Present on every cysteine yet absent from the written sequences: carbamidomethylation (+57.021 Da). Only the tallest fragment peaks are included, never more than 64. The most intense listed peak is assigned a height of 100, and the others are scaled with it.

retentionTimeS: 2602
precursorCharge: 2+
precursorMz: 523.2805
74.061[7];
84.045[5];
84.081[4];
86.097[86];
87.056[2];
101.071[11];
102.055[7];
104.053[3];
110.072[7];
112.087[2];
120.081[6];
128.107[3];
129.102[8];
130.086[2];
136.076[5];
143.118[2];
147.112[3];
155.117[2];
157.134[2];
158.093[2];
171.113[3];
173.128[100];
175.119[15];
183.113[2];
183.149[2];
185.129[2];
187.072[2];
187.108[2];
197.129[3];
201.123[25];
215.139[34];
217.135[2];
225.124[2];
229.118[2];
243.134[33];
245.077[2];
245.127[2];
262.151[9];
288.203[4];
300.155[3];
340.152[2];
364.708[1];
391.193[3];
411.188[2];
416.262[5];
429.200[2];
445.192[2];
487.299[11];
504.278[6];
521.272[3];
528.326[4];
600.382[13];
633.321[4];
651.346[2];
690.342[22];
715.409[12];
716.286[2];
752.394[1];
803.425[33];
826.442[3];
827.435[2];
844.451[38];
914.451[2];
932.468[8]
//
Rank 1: IELGEIESR
Conf.: 99%
PTMs: none
Elemental formula: C44H76N12O17
Monoisotopic mass: 1044.5451 Da
Error: +1.2 ppm
Cleavages seen: 8 of 8
Protein's organism: Myxococcus xanthus
Observed mass: 1044.546 Da
Stretches of unproven order: none
Fragment matches:
mz,ion
175.119,y1 +R
262.151,y2 +S
391.193,y3 +E
504.278,y4 +I
633.321,y5 +E
690.342,y6 +G
803.425,y7 +L
932.468,y8 +E
243.134,b2 +IE
158.093,y1-NH3
245.127,y2-NH3
914.451,y8-H2O
225.124,b2-H2O
215.139,a2
143.118,internal LG-CO
171.113,internal LG
187.072,internal GE
300.155,internal ELG
429.200,internal ELGE
84.045,Imm-E-H2O
86.097,Imm-L/I
102.055,Imm-E
112.087,Imm-R-NH3
Likely co-fragmented peptide: TVEDLAQLR, 2+, precursor 522.79. Ions: b2 201.123, y2 288.203, y3 416.262, b4 445.192, y4 487.299, y5 600.382, y6 715.409, y7 844.451

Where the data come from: Organism of origin: Myxococcus xanthus DK 1622. Conditions of this sample: strain: DK1622 derivative. Proteolysis was carried out with trypsin. Run on Q Exactive.